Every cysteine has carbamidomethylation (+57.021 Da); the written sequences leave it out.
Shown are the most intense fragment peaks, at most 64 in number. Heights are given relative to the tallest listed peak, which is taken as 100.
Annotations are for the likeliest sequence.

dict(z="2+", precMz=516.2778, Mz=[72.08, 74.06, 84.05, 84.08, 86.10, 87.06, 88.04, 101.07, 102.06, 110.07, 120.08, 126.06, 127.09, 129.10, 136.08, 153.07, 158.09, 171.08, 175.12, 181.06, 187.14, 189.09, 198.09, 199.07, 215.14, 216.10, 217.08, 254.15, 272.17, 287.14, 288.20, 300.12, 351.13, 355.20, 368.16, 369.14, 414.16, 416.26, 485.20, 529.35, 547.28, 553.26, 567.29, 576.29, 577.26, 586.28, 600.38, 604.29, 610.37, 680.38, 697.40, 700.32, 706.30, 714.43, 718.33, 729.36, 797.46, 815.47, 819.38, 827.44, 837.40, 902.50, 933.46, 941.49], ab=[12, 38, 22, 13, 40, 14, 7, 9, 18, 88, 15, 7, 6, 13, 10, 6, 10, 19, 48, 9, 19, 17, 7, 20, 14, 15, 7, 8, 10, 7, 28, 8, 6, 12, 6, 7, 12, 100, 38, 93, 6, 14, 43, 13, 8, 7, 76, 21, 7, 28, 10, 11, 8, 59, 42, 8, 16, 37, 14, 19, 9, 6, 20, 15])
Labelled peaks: 175.12 -> y1 +R, 288.20 -> y2 +L, 416.26 -> y3 +Q, 529.35 -> y4 +I, 600.38 -> y5 +A, 714.43 -> y6 +N, 815.47 -> y7 +T, 902.50 -> y8 +S, 217.08 -> b2 +ES, 158.09 -> y1-NH3, 697.40 -> y6-NH3, 797.46 -> y7-H2O, 199.07 -> b2-H2O, 300.12 -> b3-H2O, 414.16 -> b4-H2O, 485.20 -> b5-H2O, 102.06 -> a1, 189.09 -> a2, 198.09 -> TN-H2O internal, 216.10 -> TN internal, 287.14 -> TNA internal, 74.06 -> imm(T), 84.05 -> imm(E-H2O), 86.10 -> imm(L/I), 87.06 -> imm(N), 101.07 -> imm(Q)
Peptide call: ESTNAIQLR [almost certain]
Modifications: none
Elemental formula: C42H74N14O16
Calculated mass: 1030.5407 Da
Cleavages seen: 8 of 8
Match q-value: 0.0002
From protein: Probable protein kinase UbiB (ubiB, A0A7H8UAP5)
Order taken from the database: none

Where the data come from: Species: Enterobacter cloacae. The sample: strain: ATCC 23355; material: cell lysate; extract: streptavidin enrichment of click-labelled proteins. The enzyme used for digestion was trypsin. Instrument of acquisition: Q Exactive Plus. Fragment peaks have been charge-reduced to 1+ wherever their charge could be determined.